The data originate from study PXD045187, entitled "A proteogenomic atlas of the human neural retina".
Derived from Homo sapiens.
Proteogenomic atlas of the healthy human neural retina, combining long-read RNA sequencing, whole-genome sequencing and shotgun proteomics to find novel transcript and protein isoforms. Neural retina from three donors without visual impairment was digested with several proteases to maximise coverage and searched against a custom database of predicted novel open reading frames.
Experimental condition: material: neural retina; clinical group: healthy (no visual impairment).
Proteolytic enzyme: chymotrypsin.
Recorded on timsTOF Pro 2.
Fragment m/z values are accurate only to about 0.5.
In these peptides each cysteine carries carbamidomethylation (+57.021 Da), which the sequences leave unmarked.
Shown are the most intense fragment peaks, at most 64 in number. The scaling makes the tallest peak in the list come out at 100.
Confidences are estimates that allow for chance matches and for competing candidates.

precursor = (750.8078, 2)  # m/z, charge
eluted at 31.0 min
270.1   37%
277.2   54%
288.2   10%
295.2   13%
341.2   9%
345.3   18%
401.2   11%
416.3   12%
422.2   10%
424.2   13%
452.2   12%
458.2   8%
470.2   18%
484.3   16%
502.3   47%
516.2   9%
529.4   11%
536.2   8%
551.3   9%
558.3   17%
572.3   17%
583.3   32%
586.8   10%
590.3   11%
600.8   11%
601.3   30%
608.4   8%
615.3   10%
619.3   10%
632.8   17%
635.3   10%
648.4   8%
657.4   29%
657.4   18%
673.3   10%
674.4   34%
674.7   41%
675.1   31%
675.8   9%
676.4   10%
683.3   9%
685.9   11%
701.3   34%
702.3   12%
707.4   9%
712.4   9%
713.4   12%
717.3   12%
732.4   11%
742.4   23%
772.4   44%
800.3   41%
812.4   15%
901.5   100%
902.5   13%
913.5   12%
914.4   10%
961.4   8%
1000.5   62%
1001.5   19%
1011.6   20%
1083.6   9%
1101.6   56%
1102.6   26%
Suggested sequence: DIDGDGQVNYEEF - 80%; or something unlisted - 20%
Identified fragments:
800.3 → y6
701.3 → y5 or b7
295.2 → y2
424.2 → y3
401.2 → b4
516.2 → b5
683.3 → b7-H2O or y5-H2O